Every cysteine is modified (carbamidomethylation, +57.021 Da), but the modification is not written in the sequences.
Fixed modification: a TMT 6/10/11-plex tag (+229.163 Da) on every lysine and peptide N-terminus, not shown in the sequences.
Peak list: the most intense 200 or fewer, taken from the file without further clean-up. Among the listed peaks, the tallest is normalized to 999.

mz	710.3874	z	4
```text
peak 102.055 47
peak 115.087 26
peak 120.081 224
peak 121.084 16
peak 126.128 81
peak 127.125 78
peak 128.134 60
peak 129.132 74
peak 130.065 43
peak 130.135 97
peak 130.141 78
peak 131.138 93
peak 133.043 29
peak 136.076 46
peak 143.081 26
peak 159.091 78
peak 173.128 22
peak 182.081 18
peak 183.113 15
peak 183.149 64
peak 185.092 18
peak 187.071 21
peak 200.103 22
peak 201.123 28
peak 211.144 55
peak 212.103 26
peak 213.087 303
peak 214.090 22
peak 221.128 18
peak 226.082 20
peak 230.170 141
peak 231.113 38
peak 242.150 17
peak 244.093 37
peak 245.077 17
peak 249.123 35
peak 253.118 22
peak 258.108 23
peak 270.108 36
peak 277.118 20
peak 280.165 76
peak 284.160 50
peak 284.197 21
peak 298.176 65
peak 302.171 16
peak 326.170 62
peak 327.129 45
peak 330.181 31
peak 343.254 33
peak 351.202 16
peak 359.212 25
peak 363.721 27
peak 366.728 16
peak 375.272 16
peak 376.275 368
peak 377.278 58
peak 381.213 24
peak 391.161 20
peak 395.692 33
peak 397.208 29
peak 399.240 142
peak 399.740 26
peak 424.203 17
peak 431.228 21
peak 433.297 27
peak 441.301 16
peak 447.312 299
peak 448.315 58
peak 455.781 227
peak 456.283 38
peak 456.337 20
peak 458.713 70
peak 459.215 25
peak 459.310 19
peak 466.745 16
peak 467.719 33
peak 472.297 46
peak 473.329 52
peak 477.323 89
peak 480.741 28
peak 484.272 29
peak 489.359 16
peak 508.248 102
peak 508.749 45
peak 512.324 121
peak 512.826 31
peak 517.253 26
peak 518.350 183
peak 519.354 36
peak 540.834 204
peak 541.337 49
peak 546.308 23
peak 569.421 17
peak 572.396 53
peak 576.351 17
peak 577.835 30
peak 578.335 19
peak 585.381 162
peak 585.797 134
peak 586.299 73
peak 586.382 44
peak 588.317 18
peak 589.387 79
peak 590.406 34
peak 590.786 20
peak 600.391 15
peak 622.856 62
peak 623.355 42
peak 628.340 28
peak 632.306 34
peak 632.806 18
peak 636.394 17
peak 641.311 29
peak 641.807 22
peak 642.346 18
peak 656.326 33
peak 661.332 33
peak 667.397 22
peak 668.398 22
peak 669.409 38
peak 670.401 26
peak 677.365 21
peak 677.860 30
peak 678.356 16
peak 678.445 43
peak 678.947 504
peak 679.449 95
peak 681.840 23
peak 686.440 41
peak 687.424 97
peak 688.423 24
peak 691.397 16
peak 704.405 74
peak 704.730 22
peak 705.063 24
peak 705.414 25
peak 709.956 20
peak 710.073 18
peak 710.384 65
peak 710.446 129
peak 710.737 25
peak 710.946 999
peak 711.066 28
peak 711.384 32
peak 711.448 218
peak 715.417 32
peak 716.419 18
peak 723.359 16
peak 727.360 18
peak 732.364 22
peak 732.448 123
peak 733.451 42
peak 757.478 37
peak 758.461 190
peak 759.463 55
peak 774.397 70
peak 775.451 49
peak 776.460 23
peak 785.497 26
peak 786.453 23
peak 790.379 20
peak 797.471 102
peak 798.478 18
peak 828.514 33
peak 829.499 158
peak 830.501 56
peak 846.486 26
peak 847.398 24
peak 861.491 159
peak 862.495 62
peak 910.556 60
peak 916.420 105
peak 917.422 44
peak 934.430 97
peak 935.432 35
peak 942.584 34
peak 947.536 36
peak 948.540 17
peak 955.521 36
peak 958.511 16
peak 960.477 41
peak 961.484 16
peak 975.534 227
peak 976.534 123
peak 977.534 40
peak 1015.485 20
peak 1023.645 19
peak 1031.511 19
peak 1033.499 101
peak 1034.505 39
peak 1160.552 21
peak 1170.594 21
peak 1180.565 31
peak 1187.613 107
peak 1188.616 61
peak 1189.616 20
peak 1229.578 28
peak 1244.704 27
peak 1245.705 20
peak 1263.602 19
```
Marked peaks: 102.055 -> immonium E, 120.081 -> immonium F, 121.084 -> immonium F isotope, 126.128 -> tag reporter, 127.125 -> tag reporter, 128.134 -> tag reporter, 129.132 -> tag reporter, 130.135 -> tag reporter, 130.141 -> tag reporter, 131.138 -> tag reporter, 230.170 -> cleaved tag, 258.108 -> int AAD, 280.165 -> int PLS-H2O, 284.160 -> int TVT-H2O, 298.176 -> int PLS, 302.171 -> int TVT, 376.275 -> y1, 377.278 -> y1 isotope, 447.312 -> y2, 448.315 -> y2 isotope, 518.350 -> y3, 519.354 -> y3 isotope, 546.308 -> b3, 589.387 -> y4, 622.856 -> y11 2+, 623.355 -> y11 2+ isotope, 661.332 -> b4, 710.384 -> prec 4+, 775.451 -> y6, 776.460 -> y6 isotope, 790.379 -> b5, 846.486 -> y7, 847.398 -> b6, 916.420 -> b7-H2O, 917.422 -> b7-H2O isotope, 934.430 -> b7, 935.432 -> b7 isotope, 947.536 -> y8, 948.540 -> y8 isotope, 1015.485 -> b8-H2O, 1033.499 -> b8, 1034.505 -> b8 isotope, 1180.565 -> b9, 1244.704 -> y11, 1245.705 -> y11 isotope, 1263.602 -> b10-H2O
Possible identities:
1. STQDEGSVFTVTLPLSTAADAAAK, 99%
Mods: only the fixed ones; Chemical formula: C118[13C]8H206N28[15N]2O43; Calculated monoisotopic mass: 2837.5064 Da; Error: +5.0 ppm; Matched intensity: 27%; Cleavages seen: 15 of 23; Precursor neutral mass: 2837.520 Da; Order not fixed by the main ion series: S1-Q3, T10-L13, P14-S16, A19-D20

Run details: Source species: Oceanidesulfovibrio marinus. Conditions of this sample: run type: fraction series; strain: CS1; material: cells. The proteins had been digested by trypsin. Fragmentation was carried out by HCD, with Q Exactive Plus as the instrument.